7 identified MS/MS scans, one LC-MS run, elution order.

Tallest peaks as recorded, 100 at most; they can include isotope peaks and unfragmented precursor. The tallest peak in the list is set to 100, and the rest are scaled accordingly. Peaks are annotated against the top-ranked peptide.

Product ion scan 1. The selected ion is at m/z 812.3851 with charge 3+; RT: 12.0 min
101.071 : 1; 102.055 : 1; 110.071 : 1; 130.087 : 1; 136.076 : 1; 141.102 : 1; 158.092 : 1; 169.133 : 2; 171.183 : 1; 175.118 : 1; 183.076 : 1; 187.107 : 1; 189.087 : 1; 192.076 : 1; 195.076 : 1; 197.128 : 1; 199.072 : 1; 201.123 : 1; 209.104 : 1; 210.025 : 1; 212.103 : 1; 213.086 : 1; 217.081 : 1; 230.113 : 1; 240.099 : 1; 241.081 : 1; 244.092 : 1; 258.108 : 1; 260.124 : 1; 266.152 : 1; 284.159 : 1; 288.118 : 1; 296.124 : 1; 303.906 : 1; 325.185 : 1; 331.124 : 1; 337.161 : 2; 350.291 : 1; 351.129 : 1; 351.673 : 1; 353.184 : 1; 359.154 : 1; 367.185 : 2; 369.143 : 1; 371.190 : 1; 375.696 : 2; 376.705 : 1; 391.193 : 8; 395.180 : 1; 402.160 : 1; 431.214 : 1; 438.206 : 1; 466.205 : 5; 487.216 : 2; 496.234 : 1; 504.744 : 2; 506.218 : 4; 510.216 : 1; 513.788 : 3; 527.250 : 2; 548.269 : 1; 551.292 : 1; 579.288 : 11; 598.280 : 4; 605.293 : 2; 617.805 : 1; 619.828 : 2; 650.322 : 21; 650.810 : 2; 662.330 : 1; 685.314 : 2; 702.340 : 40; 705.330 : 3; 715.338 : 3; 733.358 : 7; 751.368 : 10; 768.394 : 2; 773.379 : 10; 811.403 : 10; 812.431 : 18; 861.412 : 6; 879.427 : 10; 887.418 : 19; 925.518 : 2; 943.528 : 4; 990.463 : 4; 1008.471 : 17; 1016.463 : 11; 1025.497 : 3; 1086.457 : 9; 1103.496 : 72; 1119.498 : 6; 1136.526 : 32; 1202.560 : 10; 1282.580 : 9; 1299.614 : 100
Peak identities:
Q immonium 101.07
E immonium 102.06
H immonium 110.07
y1-NH3 158.09
PV-CO internal 169.13
y1 175.12
VS internal 187.11
SE-CO internal 189.09
PV internal 197.13
SE-H2O internal 199.07
b2 209.10
TQ-H2O internal 212.10
SE internal 217.08
TQ internal 230.11
QE-H2O internal 240.10
EN internal 244.09
QE internal 258.11
PVS-H2O internal 266.15
PVS internal 284.16
QPV internal 325.19
SEN internal 331.12
b3 337.16
y6++ 351.67
QEL-H2O internal 353.18
TQE internal 359.15
b7-H2O++ 367.19
QEL internal 371.19
y3 391.19
SENA internal 402.16
b8-H2O++ 431.21
a4 438.21
b4 466.21
TQEQ internal 487.22
b9-NH3++ 496.23
b9++ 504.74
y4 506.22
a5 551.29
b5 579.29
PVSENA internal 598.28
y5 605.29
b6 650.32
y6-NH3 685.31
y6 702.34
y13-H2O++ 705.33
b7-H2O 733.36
b7 751.37
y7 773.38
b8-H2O 861.41
b8 879.43
y8 887.42
b9-H2O 990.46
b9 1008.47
y9 1016.46
y10-NH3 1086.46
y10 1103.50
b10-NH3 1119.50
b10 1136.53
y11 1202.56
y12-NH3 1282.58
y12 1299.61
Suggested sequence: AHQELATQEQPVSENAPVDSER (secure, 99%)
Calculated monoisotopic mass: 2434.1361 Da
Cleavages seen: 19 of 21
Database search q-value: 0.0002
Measured neutral mass: 2434.133 Da

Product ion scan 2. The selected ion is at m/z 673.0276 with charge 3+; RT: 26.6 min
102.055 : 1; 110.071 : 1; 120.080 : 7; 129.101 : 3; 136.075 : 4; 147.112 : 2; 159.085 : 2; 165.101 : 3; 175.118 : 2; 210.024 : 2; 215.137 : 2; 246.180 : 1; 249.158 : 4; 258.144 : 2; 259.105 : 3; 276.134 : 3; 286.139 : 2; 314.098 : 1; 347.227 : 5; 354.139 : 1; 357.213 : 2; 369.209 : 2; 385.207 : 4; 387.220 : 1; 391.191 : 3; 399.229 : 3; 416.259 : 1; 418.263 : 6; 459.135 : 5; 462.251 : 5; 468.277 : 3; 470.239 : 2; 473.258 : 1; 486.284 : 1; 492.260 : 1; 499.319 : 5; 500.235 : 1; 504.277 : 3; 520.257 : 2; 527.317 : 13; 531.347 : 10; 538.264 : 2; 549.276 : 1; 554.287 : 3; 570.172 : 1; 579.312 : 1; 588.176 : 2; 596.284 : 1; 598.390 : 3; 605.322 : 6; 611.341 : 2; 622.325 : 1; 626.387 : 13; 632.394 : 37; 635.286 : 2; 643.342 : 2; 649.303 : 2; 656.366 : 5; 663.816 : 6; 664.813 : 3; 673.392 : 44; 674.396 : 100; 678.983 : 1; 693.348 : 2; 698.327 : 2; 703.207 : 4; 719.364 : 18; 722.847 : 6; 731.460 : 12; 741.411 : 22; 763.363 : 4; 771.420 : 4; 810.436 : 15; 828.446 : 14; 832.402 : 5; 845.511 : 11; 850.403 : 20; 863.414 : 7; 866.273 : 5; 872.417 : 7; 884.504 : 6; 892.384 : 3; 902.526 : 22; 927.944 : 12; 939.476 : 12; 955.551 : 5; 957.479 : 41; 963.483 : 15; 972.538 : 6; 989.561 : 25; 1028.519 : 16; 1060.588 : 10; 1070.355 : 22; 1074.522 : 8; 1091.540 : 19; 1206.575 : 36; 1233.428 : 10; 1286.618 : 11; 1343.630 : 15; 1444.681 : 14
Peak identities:
E immonium 102.06
y1-H2O 129.10
y1 147.11
TL internal 215.14
y2 246.18
SGN internal 259.11
IDG internal 286.14
y3 347.23
b3 357.21
DGLV internal 385.21
TLAT internal 387.22
y4 418.26
b9-H2O++ 470.24
y10-H2O++ 486.28
a5 499.32
b5 527.32
y5 531.35
b11-H2O++ 549.28
a6 598.39
b6 626.39
y6 632.39
b14++ 693.35
y7 731.46
b7 741.41
b8-H2O 810.44
b8 828.45
y8 845.51
y9-H2O 884.50
y9 902.53
b9-H2O 939.48
b9 957.48
y10-NH3 972.54
y10 989.56
b10 1028.52
y11 1060.59
b13 1286.62
Suggested sequence: KIDGLVDSEASGNVTLATVK (secure, 99%)
Calculated monoisotopic mass: 2016.0739 Da
Cleavages seen: 16 of 19
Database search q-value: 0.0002
Measured neutral mass: 2016.061 Da

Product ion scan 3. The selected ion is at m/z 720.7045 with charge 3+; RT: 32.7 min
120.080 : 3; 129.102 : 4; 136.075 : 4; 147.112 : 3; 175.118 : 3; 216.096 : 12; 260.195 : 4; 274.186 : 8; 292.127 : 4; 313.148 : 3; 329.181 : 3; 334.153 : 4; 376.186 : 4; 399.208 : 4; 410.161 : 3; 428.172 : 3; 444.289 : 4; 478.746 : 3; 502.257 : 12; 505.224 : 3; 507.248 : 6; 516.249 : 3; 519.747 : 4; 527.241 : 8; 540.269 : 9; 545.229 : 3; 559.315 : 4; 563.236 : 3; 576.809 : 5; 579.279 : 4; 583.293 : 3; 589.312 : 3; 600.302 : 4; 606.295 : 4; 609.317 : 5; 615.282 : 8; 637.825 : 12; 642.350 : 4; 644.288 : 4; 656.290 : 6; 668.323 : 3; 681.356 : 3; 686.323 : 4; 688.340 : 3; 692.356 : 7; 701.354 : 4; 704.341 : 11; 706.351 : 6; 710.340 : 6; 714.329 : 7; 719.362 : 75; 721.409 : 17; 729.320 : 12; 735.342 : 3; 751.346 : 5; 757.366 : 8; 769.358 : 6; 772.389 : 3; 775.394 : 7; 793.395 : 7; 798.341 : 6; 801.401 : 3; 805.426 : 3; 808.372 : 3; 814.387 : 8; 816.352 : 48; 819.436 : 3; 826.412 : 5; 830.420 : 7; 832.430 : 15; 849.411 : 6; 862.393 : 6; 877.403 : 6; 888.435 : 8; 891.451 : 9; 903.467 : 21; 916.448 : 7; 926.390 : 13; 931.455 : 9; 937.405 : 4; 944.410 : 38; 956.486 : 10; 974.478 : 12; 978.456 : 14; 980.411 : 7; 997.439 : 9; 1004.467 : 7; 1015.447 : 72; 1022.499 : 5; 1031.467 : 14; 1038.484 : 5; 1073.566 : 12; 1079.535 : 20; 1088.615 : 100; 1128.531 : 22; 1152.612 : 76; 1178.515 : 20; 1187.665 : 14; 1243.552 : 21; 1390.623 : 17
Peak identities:
Y immonium 136.08
y1 175.12
b2 216.10
y2 274.19
b3 329.18
y8++ 478.75
y10++ 576.81
y6-CH4SO 642.35
y6-H2O 688.34
y6 706.35
y7 819.44
y8 956.49
y10-CH4SO 1088.62
y10 1152.61
Suggested sequence: SQLTSTYQVPVHIVAM(ox)DVR (probable, 90%)
Calculated monoisotopic mass: 2159.1045 Da
Cleavages seen: 8 of 18
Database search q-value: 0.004
Measured neutral mass: 2159.092 Da

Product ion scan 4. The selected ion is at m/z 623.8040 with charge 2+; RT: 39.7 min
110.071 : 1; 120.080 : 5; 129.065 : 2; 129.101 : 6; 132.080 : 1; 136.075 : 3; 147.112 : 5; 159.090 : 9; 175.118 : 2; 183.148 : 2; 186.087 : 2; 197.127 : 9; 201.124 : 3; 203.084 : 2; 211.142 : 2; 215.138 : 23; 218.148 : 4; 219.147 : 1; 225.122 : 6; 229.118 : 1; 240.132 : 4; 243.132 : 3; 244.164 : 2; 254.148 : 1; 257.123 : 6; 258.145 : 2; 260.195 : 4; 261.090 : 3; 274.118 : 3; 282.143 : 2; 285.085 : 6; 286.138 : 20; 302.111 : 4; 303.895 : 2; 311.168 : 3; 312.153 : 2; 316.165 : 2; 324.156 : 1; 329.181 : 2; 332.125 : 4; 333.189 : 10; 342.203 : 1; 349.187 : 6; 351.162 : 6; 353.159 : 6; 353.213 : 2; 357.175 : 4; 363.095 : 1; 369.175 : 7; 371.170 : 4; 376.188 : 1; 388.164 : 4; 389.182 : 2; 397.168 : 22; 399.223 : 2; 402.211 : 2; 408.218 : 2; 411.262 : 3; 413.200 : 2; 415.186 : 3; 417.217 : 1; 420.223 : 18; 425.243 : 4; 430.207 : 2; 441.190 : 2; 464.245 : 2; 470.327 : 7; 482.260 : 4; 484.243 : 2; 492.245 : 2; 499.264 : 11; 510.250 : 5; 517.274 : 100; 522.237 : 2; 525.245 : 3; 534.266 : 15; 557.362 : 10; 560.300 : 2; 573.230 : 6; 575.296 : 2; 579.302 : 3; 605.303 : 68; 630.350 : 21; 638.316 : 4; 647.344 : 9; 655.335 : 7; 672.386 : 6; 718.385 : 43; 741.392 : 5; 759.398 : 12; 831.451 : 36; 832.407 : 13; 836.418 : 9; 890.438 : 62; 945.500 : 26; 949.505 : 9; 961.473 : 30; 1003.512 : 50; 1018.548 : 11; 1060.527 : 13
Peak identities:
y1-H2O 129.10
y1 147.11
W immonium 159.09
y2 260.20
a2 274.12
b2 302.11
y8-H2O++ 464.25
y4 470.33
y5 557.36
y6 672.39
y8 945.50
y9 1060.53
Suggested sequence: WDLC(cam)DSPILK (probable, 90%)
Calculated monoisotopic mass: 1245.6064 Da
Cleavages seen: 7 of 9
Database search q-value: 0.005
Measured neutral mass: 1245.593 Da
Probably co-isolated: EIGDLIANAMAK (2+, m/z 623.33): y2 218.15, b2 243.13, y3 349.19, y4 420.22, y5 534.27, y6 605.30, y7 718.39, y10 1003.51

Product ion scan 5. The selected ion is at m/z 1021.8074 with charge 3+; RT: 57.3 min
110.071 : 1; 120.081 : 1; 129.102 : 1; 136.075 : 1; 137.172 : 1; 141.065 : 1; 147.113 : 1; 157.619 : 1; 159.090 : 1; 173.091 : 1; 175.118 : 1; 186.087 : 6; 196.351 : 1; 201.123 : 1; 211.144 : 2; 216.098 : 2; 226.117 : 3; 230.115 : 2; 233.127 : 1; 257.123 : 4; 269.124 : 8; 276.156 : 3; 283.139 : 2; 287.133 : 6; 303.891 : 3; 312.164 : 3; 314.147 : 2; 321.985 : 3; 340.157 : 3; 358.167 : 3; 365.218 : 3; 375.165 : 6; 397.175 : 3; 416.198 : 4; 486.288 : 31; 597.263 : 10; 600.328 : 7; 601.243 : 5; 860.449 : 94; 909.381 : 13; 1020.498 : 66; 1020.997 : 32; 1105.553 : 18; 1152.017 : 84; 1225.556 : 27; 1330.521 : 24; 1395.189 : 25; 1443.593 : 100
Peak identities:
H immonium 110.07
F immonium 120.08
y1-H2O 129.10
Y immonium 136.08
y1 147.11
W immonium 159.09
TA internal 173.09
b2 186.09
LP internal 211.14
NT internal 216.10
PQ internal 226.12
AGQ internal 257.12
b3-H2O 269.12
y2 276.16
b3 287.13
b4-H2O 340.16
b4 358.17
PYN internal 375.17
b5-H2O 397.18
y4 486.29
b7-NH3 597.26
y5 600.33
y7 860.45
y18++ 1152.02
y19++ 1225.56
Suggested sequence: ANTAGQAFPQC(cam)VFDHWEMLPYNPLEK (probable, 90%)
Calculated monoisotopic mass: 3062.4055 Da
Cleavages seen: 10 of 25
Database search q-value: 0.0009
Measured neutral mass: 3062.400 Da

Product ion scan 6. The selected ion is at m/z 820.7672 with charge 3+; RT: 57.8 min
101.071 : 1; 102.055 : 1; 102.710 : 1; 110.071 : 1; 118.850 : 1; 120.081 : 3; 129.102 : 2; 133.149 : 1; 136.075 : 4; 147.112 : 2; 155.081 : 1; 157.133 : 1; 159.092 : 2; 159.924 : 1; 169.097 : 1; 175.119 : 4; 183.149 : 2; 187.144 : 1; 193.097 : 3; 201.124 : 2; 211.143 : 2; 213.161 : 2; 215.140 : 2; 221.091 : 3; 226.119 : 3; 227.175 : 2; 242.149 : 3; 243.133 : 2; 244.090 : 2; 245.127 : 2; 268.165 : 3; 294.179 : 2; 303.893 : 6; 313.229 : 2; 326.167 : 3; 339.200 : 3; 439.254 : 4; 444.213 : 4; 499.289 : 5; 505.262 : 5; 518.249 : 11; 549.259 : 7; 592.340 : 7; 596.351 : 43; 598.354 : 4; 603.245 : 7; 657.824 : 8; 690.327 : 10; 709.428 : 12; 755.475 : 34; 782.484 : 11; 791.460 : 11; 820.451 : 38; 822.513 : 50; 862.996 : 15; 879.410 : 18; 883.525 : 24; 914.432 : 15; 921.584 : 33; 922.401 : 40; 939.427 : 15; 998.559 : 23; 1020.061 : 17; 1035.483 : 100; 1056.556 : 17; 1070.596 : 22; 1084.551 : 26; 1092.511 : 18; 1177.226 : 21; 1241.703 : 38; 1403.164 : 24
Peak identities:
Q immonium 101.07
E immonium 102.06
F immonium 120.08
y1 175.12
PLG internal 268.17
QPL internal 339.20
b8++ 518.25
y7 755.48
y8 883.53
b7 922.40
y9 998.56
b8 1035.48
y12 1241.70
Suggested sequence: RFDC(cam)ETLLIATAADQPLGSLLR (probable, 90%)
Calculated monoisotopic mass: 2459.2842 Da
Cleavages seen: 7 of 21
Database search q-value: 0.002
Measured neutral mass: 2459.280 Da

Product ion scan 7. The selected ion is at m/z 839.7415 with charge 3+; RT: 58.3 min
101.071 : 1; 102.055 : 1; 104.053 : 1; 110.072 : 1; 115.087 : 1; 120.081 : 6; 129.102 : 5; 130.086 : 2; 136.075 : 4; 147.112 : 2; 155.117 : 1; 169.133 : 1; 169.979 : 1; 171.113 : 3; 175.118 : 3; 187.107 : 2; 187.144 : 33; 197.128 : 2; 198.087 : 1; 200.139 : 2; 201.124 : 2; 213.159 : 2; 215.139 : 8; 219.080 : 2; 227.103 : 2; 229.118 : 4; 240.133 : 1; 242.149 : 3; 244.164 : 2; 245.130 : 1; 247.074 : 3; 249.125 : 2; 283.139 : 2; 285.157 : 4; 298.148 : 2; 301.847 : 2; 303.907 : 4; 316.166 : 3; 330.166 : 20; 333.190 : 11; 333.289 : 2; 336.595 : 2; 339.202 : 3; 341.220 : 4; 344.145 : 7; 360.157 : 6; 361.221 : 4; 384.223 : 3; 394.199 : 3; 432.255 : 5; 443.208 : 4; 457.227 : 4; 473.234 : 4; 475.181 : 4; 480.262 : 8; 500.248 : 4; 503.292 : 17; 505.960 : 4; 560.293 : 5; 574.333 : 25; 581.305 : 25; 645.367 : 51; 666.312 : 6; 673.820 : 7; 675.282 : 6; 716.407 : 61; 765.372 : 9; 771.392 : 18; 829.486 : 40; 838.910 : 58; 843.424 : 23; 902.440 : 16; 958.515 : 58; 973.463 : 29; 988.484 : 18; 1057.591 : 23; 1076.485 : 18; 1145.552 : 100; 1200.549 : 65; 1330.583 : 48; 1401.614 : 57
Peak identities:
E immonium 102.06
M immonium 104.05
F immonium 120.08
y1-H2O 129.10
y1-NH3 130.09
Y immonium 136.08
y1 147.11
a2 187.14
b2-H2O 197.13
b2 215.14
y2-NH3 316.17
b3 330.17
y2 333.19
LDD internal 344.15
LDM internal 360.16
LDDL internal 457.23
DMLD internal 475.18
y3 480.26
y4 581.31
y13++ 765.37
y6 843.42
b9 988.48
y11 1330.58
y12 1401.61
Suggested sequence: TLDMLDDLAKAEGGEDYVTFWK (probable, 90%)
Calculated monoisotopic mass: 2516.1781 Da
Cleavages seen: 10 of 21
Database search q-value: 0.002
Measured neutral mass: 2516.203 Da
Probably co-isolated: VAAAAAGEGEKEDFLVELAAAAASVR (3+, m/z 839.44): b2 171.11, y1 175.12, b3 242.15, y3 361.22, b5 384.22, y4 432.26, y5 503.29, y7 645.37, y8 716.41, y9 829.49, y11 1057.59

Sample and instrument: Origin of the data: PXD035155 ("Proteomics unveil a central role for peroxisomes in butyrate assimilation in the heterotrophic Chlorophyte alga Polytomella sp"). This one is from Polytomella sp. SAG 198.80. Recorded for this sample: strain: SAG 198.80; material: cells; medium: HAP medium with acetate (1 gC/L); time: exponential growth phase. Proteins were proteolysed with trypsin. MS used: Q Exactive HF.